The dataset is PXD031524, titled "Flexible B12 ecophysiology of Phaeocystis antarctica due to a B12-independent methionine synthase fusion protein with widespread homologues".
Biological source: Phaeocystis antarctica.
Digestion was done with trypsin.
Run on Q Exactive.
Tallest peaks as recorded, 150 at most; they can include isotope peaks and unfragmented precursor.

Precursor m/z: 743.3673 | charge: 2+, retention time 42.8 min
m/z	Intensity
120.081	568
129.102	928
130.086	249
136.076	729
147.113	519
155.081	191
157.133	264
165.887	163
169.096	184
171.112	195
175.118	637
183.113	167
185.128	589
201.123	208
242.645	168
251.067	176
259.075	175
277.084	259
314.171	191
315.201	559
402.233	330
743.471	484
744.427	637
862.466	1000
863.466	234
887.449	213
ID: LAEM(+15.99)YPTYVSPAK
Est. probability: 99%
Alternatives: none close
Modifications: oxidation on M4 | Monoisotopic mass: 1484.7221 Da | Mass error: -1.4 ppm | Matched intensity: 64% | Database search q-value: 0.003 | Taxon: Phaeocystis antarctica | Measured neutral mass: 1484.720 Da | Order not fixed by the main ion series: L1-A2, M4-Y5, P6-V9, P11-A12
Ions assigned: 129.102: y1-H2O, 130.086: y1-NH3, 136.076: imm Y, 147.113: y1, 157.133: a2, 169.096: internal-PA, 185.128: b2, 201.123: y2-NH3, 259.075: internal-EM(+15.99)-H2O, 277.084: internal-EM(+15.99), 314.171: b3, 315.201: y3, 402.233: y4, 862.466: y8, 863.466: y8 isotope